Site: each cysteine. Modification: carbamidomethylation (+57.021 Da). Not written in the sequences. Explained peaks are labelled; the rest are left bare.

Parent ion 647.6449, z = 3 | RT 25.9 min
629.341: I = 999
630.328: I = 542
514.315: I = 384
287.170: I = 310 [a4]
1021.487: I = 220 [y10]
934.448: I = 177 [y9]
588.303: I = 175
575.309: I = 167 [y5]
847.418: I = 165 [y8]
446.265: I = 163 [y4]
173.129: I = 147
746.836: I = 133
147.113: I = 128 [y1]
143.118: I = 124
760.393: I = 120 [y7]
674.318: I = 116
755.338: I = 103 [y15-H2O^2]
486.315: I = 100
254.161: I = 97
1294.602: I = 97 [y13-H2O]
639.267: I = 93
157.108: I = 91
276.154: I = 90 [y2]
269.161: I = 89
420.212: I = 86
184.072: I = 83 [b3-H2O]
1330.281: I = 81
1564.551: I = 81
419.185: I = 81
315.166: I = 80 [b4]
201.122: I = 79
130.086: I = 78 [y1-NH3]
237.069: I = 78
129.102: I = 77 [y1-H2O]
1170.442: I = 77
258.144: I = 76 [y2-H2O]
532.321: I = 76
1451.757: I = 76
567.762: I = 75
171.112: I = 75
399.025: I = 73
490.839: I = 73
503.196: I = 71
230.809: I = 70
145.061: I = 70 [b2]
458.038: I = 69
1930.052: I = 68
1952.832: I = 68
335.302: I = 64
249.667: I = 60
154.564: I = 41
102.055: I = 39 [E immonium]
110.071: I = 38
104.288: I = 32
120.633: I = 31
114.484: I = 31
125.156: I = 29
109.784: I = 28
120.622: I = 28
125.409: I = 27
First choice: GSGIVTNGSFSSSNAEGLEK [high]
PTMs: none
Elemental formula: C80H129N23O33
Calculated monoisotopic mass: 1939.9123 Da
Bond coverage: 10 of 19
Observed mass: 1939.913 Da
Residues the ladder does not order: G1-S2, G3-I4, V5-F10, N14-A15, G17-L18

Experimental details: Sample details: run type: standard. Fragmentation technique: HCD. No biological sample was used; the peptides were synthesised.